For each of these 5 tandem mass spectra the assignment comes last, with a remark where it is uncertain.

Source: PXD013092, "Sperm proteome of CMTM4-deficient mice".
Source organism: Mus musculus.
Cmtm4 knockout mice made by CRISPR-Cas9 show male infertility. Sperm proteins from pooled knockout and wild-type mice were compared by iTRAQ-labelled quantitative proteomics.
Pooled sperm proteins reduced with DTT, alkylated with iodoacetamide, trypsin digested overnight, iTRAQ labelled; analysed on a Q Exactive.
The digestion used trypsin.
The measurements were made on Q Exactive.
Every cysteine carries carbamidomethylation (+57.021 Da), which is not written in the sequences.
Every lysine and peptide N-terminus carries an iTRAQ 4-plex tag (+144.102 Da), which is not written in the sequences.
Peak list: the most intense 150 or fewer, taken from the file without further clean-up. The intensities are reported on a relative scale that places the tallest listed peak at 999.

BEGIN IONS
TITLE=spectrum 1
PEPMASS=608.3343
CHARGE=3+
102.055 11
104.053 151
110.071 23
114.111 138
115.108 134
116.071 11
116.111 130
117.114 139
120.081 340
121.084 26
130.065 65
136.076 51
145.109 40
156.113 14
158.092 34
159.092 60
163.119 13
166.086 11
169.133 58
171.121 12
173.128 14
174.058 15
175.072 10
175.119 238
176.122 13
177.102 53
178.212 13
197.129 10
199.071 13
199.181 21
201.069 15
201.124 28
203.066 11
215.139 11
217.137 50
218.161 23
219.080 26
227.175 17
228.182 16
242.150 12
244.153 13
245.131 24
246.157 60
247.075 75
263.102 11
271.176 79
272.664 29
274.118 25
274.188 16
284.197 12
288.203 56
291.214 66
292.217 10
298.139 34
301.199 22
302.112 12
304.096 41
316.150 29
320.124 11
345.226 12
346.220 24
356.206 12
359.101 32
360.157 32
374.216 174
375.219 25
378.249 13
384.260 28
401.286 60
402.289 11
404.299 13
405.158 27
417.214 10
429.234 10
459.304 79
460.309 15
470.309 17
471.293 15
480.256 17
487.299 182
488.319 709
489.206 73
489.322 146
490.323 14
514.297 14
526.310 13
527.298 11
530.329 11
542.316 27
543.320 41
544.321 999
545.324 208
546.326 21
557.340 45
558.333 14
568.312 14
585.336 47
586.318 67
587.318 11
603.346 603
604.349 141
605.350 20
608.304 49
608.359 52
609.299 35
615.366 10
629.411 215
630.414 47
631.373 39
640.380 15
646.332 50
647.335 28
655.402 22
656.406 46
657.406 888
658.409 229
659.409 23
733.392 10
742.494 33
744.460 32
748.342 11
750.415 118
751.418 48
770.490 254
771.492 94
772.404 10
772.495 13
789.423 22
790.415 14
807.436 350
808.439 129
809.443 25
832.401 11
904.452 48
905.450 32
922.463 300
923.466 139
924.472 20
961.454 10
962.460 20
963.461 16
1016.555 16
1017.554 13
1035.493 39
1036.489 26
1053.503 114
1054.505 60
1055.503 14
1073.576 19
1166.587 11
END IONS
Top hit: unassigned

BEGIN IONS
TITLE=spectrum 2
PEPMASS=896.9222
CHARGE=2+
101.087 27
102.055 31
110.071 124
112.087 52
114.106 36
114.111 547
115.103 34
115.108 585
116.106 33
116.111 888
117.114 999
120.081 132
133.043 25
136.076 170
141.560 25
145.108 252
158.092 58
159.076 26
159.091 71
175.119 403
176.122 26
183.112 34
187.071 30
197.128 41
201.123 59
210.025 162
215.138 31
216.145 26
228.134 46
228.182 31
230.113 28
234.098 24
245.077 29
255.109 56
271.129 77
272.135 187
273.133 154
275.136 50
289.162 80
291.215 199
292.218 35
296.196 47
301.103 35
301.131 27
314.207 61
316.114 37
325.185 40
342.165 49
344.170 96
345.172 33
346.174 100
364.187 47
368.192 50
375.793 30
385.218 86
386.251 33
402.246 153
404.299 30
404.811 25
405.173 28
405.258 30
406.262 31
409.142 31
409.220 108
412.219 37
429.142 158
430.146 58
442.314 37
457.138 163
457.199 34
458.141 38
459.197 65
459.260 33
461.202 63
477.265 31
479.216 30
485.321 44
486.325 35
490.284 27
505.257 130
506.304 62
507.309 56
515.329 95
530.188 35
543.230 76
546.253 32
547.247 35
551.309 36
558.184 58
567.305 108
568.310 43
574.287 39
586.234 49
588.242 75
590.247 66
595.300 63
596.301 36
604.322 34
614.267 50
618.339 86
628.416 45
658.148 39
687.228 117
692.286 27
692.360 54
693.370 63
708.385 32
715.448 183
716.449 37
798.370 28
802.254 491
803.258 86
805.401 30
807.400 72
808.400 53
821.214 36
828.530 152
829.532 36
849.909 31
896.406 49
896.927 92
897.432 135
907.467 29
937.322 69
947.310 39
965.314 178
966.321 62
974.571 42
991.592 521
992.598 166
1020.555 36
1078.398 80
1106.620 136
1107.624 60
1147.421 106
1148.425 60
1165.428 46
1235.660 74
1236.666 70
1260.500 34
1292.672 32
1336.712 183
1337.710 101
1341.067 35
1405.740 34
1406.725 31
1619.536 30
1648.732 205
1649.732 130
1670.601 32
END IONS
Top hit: unassigned

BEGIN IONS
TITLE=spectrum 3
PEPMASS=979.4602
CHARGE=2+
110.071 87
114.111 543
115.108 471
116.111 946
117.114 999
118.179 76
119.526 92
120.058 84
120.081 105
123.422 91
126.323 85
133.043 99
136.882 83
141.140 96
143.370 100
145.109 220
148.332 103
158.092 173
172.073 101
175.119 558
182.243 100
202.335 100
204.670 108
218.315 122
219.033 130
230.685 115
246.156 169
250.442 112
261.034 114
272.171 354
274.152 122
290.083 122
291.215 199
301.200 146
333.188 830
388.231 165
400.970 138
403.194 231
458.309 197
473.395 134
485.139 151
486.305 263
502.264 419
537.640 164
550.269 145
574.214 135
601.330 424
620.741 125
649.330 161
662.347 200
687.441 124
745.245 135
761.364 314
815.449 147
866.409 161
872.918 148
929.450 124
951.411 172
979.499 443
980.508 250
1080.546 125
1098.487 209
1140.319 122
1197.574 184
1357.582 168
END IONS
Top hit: no reliable match

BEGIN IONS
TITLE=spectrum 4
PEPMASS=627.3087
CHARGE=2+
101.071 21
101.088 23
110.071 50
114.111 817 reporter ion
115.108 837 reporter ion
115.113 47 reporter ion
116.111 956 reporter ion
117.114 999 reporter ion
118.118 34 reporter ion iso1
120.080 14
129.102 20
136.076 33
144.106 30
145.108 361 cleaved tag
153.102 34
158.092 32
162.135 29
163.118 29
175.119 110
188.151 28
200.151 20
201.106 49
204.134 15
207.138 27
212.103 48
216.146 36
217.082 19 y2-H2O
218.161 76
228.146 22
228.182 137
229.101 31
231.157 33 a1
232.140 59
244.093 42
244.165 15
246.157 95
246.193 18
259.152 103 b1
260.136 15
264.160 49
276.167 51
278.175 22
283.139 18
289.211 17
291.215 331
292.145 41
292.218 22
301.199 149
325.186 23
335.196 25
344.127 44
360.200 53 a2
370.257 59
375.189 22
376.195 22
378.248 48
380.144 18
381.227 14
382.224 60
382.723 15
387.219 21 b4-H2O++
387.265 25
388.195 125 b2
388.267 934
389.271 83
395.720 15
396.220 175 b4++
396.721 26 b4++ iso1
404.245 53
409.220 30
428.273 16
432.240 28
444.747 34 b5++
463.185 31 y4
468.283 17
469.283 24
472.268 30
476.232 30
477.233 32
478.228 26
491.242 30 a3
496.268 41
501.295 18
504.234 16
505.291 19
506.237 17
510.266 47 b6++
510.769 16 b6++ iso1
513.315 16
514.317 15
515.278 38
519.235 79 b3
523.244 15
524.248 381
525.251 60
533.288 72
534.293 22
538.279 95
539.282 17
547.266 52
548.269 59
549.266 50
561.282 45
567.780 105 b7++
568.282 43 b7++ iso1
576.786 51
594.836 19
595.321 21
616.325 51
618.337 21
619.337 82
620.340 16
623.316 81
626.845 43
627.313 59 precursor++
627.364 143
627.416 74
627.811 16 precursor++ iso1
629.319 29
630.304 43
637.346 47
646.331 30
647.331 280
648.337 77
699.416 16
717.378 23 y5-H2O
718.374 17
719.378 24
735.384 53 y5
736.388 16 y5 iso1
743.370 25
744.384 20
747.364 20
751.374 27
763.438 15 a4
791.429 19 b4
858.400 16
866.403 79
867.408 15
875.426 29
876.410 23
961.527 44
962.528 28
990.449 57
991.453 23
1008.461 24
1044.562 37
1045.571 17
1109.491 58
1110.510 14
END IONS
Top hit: NEMKPMDT - 80%

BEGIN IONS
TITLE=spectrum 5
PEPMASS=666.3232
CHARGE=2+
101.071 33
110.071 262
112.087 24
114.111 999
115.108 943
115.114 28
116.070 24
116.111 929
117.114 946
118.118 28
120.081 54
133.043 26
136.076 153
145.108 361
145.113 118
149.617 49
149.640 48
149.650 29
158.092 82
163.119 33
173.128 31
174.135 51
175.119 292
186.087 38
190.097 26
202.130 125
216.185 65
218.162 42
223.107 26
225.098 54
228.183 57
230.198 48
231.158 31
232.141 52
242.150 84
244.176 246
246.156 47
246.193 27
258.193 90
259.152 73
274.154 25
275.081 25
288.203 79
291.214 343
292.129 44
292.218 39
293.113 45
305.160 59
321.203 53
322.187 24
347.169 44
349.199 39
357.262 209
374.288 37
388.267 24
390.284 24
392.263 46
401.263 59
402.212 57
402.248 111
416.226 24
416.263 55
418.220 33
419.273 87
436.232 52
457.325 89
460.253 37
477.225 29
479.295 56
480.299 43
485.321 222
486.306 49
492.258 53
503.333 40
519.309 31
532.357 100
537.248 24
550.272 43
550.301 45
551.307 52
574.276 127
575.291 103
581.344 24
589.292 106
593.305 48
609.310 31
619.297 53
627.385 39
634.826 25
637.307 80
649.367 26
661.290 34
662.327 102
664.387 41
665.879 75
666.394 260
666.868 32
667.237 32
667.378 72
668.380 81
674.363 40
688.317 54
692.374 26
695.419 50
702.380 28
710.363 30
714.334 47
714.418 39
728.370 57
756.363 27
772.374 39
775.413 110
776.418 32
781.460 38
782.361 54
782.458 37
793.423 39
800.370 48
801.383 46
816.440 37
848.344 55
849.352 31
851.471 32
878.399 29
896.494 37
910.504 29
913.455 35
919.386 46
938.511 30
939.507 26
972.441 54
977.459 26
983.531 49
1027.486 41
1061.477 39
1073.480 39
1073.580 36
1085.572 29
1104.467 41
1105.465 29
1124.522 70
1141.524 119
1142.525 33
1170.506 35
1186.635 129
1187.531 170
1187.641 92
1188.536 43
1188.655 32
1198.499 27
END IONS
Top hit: no reliable match